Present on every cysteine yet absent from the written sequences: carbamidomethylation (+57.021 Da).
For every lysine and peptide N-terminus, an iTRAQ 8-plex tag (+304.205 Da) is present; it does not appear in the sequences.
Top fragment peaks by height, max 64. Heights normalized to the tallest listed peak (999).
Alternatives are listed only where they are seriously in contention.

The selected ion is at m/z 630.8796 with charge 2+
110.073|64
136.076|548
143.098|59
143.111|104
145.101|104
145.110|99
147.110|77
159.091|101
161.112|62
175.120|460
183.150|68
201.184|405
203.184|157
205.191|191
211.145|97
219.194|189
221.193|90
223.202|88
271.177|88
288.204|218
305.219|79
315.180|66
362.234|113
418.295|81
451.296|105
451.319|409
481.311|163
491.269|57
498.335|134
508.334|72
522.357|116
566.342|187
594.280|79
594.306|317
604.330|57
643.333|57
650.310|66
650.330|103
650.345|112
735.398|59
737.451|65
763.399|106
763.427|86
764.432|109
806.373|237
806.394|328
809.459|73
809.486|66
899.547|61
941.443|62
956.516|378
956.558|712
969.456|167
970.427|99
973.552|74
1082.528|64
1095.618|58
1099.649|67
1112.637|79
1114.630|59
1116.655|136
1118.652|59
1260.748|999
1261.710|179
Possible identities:
* GSNSLPLLR | almost certain, 98%
Mods: only the fixed ones
Chemical formula: C48[13C]7H97N16[15N]O16
Monoisotopic mass: 1259.7504 Da
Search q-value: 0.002
Source protein: Transmembrane protein 33 (TMEM33, A0ABI7Y8E4)
Protein positions: 135-143
Residues whose order the peaks leave open: S2-S4, P6-L7
Peaks accounted for: 175.120: y1; 271.177: y2-NH3; 288.204: y2; 362.234: b1; 481.311: y4-NH3; 498.335: y4; 650.345: b4; 763.427: b5; 899.547: y8; 973.552: b7

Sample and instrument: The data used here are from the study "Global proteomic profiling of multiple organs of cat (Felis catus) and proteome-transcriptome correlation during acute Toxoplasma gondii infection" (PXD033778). Organism: Felis catus. The sample: time: 7 days post-infection. The protease here was trypsin. The measurements were made on TripleTOF 5600.